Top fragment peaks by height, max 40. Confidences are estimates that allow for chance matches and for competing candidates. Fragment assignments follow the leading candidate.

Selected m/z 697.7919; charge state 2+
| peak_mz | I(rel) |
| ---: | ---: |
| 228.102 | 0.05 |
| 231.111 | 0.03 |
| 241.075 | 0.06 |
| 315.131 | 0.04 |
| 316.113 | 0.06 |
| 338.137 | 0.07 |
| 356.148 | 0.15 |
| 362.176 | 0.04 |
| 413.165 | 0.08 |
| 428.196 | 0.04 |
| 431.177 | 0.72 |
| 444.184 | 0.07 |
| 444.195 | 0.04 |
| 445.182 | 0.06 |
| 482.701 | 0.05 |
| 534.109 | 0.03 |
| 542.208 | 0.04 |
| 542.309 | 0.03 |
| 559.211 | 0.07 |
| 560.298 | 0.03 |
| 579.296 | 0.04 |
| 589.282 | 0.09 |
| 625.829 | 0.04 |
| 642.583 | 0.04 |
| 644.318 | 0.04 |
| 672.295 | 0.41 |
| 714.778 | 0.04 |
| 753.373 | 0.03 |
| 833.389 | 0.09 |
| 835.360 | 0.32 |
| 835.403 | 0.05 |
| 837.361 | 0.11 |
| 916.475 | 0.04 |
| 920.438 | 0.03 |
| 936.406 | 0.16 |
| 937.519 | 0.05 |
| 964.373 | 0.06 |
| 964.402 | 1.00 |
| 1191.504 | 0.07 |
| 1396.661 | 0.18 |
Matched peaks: 964.40 b8+; 431.18 y4+; 672.30 b6+; 835.36 b7+; 936.41 a8+; 356.15 int EPE; 413.17 y4-H2O+; 444.18 b4+; 559.21 b5+; 338.14 int EPE-H2O; 316.11 y3-H2O+; 482.70 b8++; 542.21 y5-H2O+
Peptide call: DRGDDLYEPEEG (high)
Monoisotopic mass: 1393.5634 Da | Precursor error: +4.2 ppm | Backbone bonds with an ion: 5 of 11 | Taxon: Caulobacter vibrioides | Neutral mass: 1393.569 Da | Stretches of unproven order: D1-D4, P9-G12

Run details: The material is from Caulobacter vibrioides NA1000. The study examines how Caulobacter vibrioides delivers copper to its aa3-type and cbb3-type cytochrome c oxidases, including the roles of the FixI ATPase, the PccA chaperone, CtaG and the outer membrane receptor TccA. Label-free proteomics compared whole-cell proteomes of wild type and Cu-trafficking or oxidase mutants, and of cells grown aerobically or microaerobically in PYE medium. Conditions of this sample: strain: NA1000; material: whole cells. Enzyme: trypsin. Instrument for these spectra: timsTOF Pro.